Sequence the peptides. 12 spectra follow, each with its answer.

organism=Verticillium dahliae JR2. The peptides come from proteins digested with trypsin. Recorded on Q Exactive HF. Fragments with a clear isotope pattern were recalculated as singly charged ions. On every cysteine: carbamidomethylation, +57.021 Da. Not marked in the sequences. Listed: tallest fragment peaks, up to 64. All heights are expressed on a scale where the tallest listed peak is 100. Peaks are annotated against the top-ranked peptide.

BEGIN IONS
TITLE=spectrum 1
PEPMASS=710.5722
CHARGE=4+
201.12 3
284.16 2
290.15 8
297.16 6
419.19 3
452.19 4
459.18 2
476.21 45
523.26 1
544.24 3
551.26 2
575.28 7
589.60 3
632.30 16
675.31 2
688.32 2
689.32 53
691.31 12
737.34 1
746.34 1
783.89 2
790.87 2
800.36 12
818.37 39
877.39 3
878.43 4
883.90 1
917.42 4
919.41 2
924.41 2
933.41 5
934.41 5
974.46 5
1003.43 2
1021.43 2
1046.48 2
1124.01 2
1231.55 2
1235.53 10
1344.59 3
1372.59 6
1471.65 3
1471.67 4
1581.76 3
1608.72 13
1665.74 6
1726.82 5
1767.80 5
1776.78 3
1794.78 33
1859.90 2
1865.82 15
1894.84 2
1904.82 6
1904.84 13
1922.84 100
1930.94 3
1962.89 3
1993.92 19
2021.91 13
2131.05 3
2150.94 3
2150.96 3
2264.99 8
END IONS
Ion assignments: 290.15 [y2] | 419.19 [y3] | 459.18 [y4-NH3] | 476.21 [y4] | 544.24 [b4] | 575.28 [y5] | 632.30 [y6] | 689.32 [y7] | 691.31 [b5] | 800.36 [y8-H2O] | 818.37 [y8] | 877.39 [b6] | 917.42 [y9] | 924.41 [b16-H2O^2] | 933.41 [b16^2] | 934.41 [b7] | 974.46 [y10] | 1003.43 [b8-H2O] | 1021.43 [b8] | 1124.01 [b21-H2O^2] | 1231.55 [y13] | 1235.53 [b10] | 1344.59 [a11] | 1372.59 [b11] | 1471.65 [b12] | 1608.72 [b13] | 1665.74 [b14] | 1776.78 [b15-H2O] | 1794.78 [b15] | 1865.82 [b16] | 1894.84 [a17] | 1904.82 [b17-H2O] | 1922.84 [b17] | 1962.89 [y20] | 1993.92 [a18] | 2021.91 [b18] | 2150.94 [b19] | 2264.99 [b21]
Rank 1: EREEFWGSVDHVHGEAGVEGGVGEDR (almost certain, 99%)
Calculated mass: 2838.2594 Da
Explained intensity: 85%
Protein's organism: Verticillium dahliae

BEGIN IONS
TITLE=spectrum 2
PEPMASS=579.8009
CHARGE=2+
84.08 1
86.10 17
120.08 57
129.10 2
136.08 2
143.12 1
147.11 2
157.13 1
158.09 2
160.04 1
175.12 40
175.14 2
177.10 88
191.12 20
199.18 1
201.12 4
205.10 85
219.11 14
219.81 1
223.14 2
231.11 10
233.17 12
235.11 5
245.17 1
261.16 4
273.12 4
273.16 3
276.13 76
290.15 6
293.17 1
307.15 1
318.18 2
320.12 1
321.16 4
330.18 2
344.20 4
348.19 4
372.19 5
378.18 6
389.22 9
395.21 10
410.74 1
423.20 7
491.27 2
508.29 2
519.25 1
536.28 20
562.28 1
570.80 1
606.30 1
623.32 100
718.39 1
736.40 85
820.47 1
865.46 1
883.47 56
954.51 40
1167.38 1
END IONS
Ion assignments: 86.10 [imm(L/I)] | 120.08 [imm(F)] | 158.09 [y1-NH3] | 175.12 [y1] | 177.10 [a2] | 191.12 [internal FA-CO] | 201.12 [internal IS] | 205.10 [b2] | 219.11 [internal FA] | 233.17 [internal FI-CO] | 235.11 [internal SF] | 261.16 [internal FI] | 273.12 [y2-NH3] | 276.13 [b3] | 290.15 [y2] | 330.18 [internal FIS-H2O] | 348.19 [internal FIS] | 372.19 [y3-NH3] | 389.22 [y3] | 395.21 [a4] | 423.20 [b4] | 508.29 [a5] | 519.25 [y4-NH3] | 536.28 [b5] | 570.80 [precursor-H2O^2] | 623.32 [b6] | 718.39 [y6-H2O] | 736.40 [y6] | 865.46 [y7-H2O] | 883.47 [y7] | 954.51 [y8]
Rank 1: GFAFISFVDR (almost certain, 99%)
Calculated mass: 1157.5869 Da
Explained intensity: 93%
Protein's organism: Verticillium dahliae

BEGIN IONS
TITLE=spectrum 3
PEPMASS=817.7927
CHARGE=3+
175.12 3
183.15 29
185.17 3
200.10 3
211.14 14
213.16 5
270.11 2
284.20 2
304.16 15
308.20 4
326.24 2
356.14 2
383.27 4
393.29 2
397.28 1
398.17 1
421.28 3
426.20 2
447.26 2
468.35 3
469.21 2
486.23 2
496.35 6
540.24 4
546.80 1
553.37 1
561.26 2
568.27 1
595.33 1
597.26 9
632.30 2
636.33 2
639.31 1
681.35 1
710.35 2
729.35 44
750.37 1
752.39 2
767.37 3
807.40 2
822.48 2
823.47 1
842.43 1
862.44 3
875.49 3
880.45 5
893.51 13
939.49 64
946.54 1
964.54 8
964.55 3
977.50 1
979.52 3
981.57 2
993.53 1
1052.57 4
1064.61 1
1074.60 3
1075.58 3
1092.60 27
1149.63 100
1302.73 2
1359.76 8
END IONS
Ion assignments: 175.12 [y1] | 183.15 [internal PL-CO] | 185.17 [a2] | 200.10 [internal AQ] | 211.14 [internal PL] | 213.16 [b2] | 270.11 [internal GPD] | 284.20 [internal LGL] | 304.16 [y2] | 308.20 [internal PLP] | 326.24 [b3] | 383.27 [b4] | 421.28 [internal PLPL] | 426.20 [internal PAAAD] | 468.35 [a5] | 496.35 [b5] | 540.24 [internal PDGAAQ] | 553.37 [b6] | 561.26 [y5] | 632.30 [y6] | 729.35 [y7] | 822.48 [b9] | 842.43 [y8] | 875.49 [b10-H2O] | 893.51 [b10] | 939.49 [y9] | 946.54 [b11-H2O] | 964.54 [b11] | 1052.57 [y10] | 1064.61 [a12] | 1074.60 [b12-H2O] | 1075.58 [b12-NH3] | 1092.60 [b12] | 1149.63 [y11] | 1359.76 [y13]
Rank 1: LVLGLGPDGAAQPLPLPLPAAADER (almost certain, 99%)
Calculated mass: 2450.3533 Da
Explained intensity: 87%
Protein's organism: Verticillium dahliae

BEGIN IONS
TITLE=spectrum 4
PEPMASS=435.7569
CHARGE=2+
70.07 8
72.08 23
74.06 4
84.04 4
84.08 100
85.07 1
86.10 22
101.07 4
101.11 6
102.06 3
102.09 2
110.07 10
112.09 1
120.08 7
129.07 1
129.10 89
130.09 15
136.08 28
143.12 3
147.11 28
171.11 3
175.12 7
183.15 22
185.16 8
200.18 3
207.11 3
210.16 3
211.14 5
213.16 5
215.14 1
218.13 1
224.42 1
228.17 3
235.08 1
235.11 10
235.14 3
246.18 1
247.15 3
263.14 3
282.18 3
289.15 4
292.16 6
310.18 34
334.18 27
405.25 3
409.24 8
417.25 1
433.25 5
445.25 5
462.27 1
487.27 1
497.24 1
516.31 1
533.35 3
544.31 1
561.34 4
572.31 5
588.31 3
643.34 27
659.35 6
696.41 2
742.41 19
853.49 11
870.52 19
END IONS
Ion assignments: 72.08 [imm(V)] | 84.08 [imm(K-NH3)] | 101.11 [a1] | 129.10 [y1-H2O] | 130.09 [y1-NH3] | 136.08 [imm(Y)] | 147.11 [y1] | 200.18 [a2] | 210.16 [b2-H2O] | 211.14 [b2-NH3] | 228.17 [b2] | 282.18 [b3-NH3] | 292.16 [y2-H2O] | 310.18 [y2] | 334.18 [internal VAY] | 409.24 [y3] | 433.25 [internal VAYV] | 445.25 [b4-NH3] | 462.27 [b4] | 497.24 [internal AYVY] | 533.35 [a5] | 544.31 [b5-NH3] | 561.34 [b5] | 572.31 [y4] | 643.34 [y5] | 742.41 [y6]
Rank 1: KVAYVYK (almost certain, 99%)
Calculated mass: 869.5011 Da
Explained intensity: 70%

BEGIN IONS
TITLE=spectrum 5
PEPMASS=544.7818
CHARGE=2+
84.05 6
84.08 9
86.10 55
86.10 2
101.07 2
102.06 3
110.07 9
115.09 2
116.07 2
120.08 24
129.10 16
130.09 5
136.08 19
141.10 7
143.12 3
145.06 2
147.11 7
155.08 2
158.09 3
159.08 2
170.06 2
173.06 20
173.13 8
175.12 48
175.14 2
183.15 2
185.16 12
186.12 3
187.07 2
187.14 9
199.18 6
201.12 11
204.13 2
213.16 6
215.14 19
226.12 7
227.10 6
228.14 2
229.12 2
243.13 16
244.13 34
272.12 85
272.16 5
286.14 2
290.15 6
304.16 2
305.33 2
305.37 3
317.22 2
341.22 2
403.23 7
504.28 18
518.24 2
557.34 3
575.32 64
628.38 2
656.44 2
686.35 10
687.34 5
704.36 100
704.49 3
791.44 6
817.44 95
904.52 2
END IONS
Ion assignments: 84.05 [imm(E-H2O)] | 86.10 [imm(L/I)] | 102.06 [imm(E)] | 145.06 [a2] | 158.09 [y1-NH3] | 173.06 [b2] | 175.12 [y1] | 185.16 [internal VI-CO] | 187.14 [internal TL-CO] | 201.12 [internal LD-CO] | 213.16 [internal VI] | 215.14 [internal TL] | 229.12 [internal LD] | 243.13 [internal IE] | 244.13 [a3] | 272.12 [b3] | 290.15 [y2] | 403.23 [y3] | 504.28 [y4] | 575.32 [y5] | 686.35 [y6-H2O] | 704.36 [y6] | 817.44 [y7]
Rank 1: DGVIEATLDR (almost certain, 99%)
Calculated mass: 1087.5510 Da
Explained intensity: 76%
Protein's organism: Verticillium dahliae

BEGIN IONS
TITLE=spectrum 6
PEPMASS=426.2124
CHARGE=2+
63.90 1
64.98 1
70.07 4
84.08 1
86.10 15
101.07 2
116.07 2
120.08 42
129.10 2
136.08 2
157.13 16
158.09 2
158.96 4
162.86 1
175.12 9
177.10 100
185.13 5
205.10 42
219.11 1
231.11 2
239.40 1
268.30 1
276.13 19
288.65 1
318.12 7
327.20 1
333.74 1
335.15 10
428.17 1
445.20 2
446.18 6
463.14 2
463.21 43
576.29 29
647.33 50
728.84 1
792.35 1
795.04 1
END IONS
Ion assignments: 86.10 [imm(L/I)] | 101.07 [imm(Q)] | 120.08 [imm(F)] | 157.13 [internal AI-CO] | 158.09 [y1-NH3] | 175.12 [y1] | 177.10 [a2] | 185.13 [internal AI] | 205.10 [b2] | 219.11 [internal FA] | 276.13 [b3] | 288.65 [y4^2] | 318.12 [y2-NH3] | 335.15 [y2] | 445.20 [y3-H2O] | 446.18 [y3-NH3] | 463.21 [y3] | 576.29 [y4] | 647.33 [y5]
Rank 1: GFAIQCR (almost certain, 99%)
Calculated mass: 850.4120 Da
Explained intensity: 93%

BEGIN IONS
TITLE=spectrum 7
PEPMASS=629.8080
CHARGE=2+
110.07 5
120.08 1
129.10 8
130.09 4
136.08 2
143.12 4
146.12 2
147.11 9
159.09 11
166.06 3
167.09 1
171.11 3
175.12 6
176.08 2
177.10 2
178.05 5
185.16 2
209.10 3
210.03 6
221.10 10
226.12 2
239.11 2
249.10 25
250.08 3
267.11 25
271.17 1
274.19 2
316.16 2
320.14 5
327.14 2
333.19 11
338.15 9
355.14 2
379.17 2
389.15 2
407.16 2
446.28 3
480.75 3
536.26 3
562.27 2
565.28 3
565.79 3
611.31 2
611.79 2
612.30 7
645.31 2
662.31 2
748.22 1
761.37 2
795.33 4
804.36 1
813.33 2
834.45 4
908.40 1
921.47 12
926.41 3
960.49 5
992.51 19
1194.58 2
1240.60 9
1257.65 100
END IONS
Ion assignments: 110.07 [imm(H)] | 129.10 [y1-H2O] | 130.09 [y1-NH3] | 147.11 [y1] | 159.09 [imm(W)] | 209.10 [internal HA] | 239.11 [a2] | 249.10 [b2-H2O] | 267.11 [b2] | 316.16 [y2-NH3] | 320.14 [b3-H2O] | 333.19 [y2] | 338.15 [b3] | 407.16 [b4-H2O] | 446.28 [y3] | 565.28 [y10^2] | 795.33 [b8-H2O] | 834.45 [y7] | 908.40 [b9-H2O] | 921.47 [y8] | 926.41 [b9] | 992.51 [y9]
Rank 1: EHASGTTELWK (almost certain, 99%)
Calculated mass: 1257.5990 Da
Explained intensity: 44%
Protein's organism: Verticillium dahliae

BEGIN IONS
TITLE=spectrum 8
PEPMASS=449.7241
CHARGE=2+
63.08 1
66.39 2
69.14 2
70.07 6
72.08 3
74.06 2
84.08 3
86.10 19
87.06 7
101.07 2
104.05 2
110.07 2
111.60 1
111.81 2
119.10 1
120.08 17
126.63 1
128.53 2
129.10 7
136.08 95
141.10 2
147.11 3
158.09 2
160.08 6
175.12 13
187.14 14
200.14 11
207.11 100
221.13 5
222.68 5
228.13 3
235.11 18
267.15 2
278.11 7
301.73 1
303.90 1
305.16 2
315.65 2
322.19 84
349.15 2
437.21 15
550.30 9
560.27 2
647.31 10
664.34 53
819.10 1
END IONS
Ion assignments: 86.10 [imm(L/I)] | 87.06 [imm(N)] | 120.08 [imm(F)] | 136.08 [imm(Y)] | 158.09 [y1-NH3] | 175.12 [y1] | 200.14 [internal NI-CO] | 207.11 [a2] | 228.13 [internal NI] | 235.11 [b2] | 278.11 [internal YN] | 305.16 [y2-NH3] | 322.19 [y2] | 349.15 [b3] | 437.21 [y3] | 550.30 [y4] | 647.31 [y5-NH3] | 664.34 [y5]
Rank 1: AYNIDFR (almost certain, 99%)
Calculated mass: 897.4345 Da
Explained intensity: 84%

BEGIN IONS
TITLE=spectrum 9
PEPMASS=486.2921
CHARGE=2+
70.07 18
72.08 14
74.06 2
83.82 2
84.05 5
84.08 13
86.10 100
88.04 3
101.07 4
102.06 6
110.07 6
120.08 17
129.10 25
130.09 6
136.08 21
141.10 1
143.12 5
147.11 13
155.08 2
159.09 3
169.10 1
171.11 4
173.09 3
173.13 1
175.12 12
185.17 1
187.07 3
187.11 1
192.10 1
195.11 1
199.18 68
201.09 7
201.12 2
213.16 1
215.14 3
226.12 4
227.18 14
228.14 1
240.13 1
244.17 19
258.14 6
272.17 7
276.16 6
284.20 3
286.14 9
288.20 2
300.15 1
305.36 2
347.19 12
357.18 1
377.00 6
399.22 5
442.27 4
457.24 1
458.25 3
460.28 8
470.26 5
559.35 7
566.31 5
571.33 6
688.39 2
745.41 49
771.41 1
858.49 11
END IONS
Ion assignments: 72.08 [imm(V)] | 84.05 [imm(E-H2O)] | 84.08 [imm(K-NH3)] | 86.10 [imm(L/I)] | 102.06 [imm(E)] | 129.10 [y1-H2O] | 130.09 [y1-NH3] | 143.12 [internal LG-CO] | 147.11 [y1] | 171.11 [internal LG] | 173.09 [internal AE-CO] | 185.17 [internal VL-CO] | 187.07 [internal GE] | 199.18 [a2] | 201.09 [internal AE] | 213.16 [internal VL] | 227.18 [b2] | 258.14 [y2-H2O] | 276.16 [y2] | 284.20 [b3] | 286.14 [internal GEV] | 300.15 [internal LGE] | 347.19 [y3] | 399.22 [internal LGEV] | 442.27 [y4-H2O] | 460.28 [y4] | 559.35 [y5] | 688.39 [y6] | 745.41 [y7] | 858.49 [y8]
Rank 1: LLGEVLAEK (almost certain, 99%)
Calculated mass: 970.5699 Da
Explained intensity: 71%

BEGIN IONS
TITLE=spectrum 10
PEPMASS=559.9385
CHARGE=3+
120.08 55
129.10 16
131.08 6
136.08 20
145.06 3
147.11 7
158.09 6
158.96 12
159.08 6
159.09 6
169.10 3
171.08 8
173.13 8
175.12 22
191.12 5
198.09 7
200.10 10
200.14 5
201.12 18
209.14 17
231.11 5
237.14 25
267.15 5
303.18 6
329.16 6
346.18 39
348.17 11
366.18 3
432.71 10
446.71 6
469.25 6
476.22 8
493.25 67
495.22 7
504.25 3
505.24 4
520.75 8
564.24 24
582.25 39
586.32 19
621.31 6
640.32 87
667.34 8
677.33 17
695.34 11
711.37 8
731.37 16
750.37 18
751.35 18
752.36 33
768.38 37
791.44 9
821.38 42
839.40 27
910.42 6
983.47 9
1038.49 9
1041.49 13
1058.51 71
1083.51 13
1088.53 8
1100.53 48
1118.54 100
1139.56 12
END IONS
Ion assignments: 120.08 [imm(F)] | 131.08 [internal SA-CO] | 145.06 [internal GS] | 158.09 [y1-NH3] | 159.08 [internal SA] | 173.13 [internal SL-CO] | 175.12 [y1] | 200.10 [internal AQ] | 201.12 [internal SL] | 209.14 [a2] | 237.14 [b2] | 329.16 [y3-NH3] | 346.18 [y3] | 348.17 [b6^2] | 366.18 [b3] | 446.71 [b9-H2O^2] | 476.22 [y4-NH3] | 493.25 [y4] | 495.22 [b4] | 564.24 [b5-H2O] | 582.25 [b5] | 640.32 [y5] | 667.34 [a6] | 677.33 [b6-H2O] | 695.34 [b6] | 751.35 [y6-NH3] | 752.36 [b7] | 768.38 [y6] | 821.38 [b8-H2O] | 839.40 [precursor^2] | 910.42 [b9] | 983.47 [y9] | 1038.49 [b10]
Rank 1: HVEESLGSAQFFGNR (almost certain, 99%)
Calculated mass: 1676.7907 Da
Explained intensity: 59%

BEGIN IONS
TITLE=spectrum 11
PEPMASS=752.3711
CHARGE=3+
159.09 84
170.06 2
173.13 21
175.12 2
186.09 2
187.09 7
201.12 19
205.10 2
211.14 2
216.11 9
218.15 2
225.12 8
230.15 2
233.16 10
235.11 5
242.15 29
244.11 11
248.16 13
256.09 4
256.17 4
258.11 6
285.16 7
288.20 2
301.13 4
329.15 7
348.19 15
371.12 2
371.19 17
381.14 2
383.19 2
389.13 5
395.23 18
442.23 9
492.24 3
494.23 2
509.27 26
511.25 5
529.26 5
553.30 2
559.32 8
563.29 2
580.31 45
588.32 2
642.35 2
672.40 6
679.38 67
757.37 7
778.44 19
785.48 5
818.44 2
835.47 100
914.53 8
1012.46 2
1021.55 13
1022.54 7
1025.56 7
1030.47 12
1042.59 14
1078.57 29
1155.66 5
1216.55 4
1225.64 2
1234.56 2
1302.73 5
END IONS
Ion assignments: 159.09 [imm(W)] | 173.13 [internal SL-CO] | 186.09 [internal AN] | 201.12 [internal SL] | 205.10 [internal FG] | 216.11 [internal GW-CO] | 225.12 [b2-NH3] | 230.15 [y2-H2O] | 242.15 [b2] | 244.11 [internal GW] | 248.16 [y2] | 256.17 [internal GVV] | 258.11 [internal QE] | 285.16 [internal VAN] | 301.13 [internal GWG] | 329.15 [internal QEA] | 371.19 [b3] | 389.13 [internal DGTD] | 395.23 [y3] | 442.23 [b4] | 492.24 [y4-NH3] | 509.27 [y4] | 511.25 [b5-H2O] | 529.26 [b5] | 563.29 [y5-NH3] | 580.31 [y5] | 642.35 [b6] | 679.38 [y6] | 757.37 [b7] | 778.44 [y7] | 818.44 [y8-NH3] | 835.47 [y8] | 1012.46 [b10-H2O] | 1021.55 [y9] | 1030.47 [b10] | 1078.57 [y10] | 1216.55 [b12-H2O] | 1225.64 [y11] | 1234.56 [b12]
Rank 1: LQEASLDGTDFGWGVVANFTK (almost certain, 99%)
Calculated mass: 2254.0906 Da
Explained intensity: 83%

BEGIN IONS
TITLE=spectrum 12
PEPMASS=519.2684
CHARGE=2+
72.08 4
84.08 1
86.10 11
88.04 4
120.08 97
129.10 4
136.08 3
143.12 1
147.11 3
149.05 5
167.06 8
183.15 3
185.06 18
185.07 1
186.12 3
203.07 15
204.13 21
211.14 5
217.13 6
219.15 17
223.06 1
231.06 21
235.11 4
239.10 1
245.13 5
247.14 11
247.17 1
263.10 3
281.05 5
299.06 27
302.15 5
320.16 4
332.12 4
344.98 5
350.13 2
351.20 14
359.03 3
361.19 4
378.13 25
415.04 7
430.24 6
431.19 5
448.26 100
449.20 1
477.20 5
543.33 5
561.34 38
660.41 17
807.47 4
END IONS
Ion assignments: 72.08 [imm(V)] | 84.08 [imm(K-NH3)] | 86.10 [imm(L/I)] | 88.04 [a1] | 120.08 [imm(F)] | 129.10 [y1-H2O] | 147.11 [y1] | 183.15 [internal IP-CO] | 186.12 [y2-H2O] | 203.07 [a2] | 204.13 [y2] | 211.14 [internal IP] | 217.13 [internal PF-CO] | 219.15 [internal FV-CO] | 231.06 [b2] | 235.11 [internal DF-CO] | 245.13 [internal PF] | 247.14 [internal FV] | 263.10 [internal DF] | 302.15 [internal PFG] | 350.13 [a3] | 351.20 [y3] | 378.13 [b3] | 430.24 [y4-H2O] | 448.26 [y4] | 477.20 [b4] | 561.34 [y5] | 660.41 [y6] | 807.47 [y7]
Rank 1: DDFVIPFGK (almost certain, 99%)
Calculated mass: 1036.5229 Da
Explained intensity: 81%
Protein's organism: Verticillium dahliae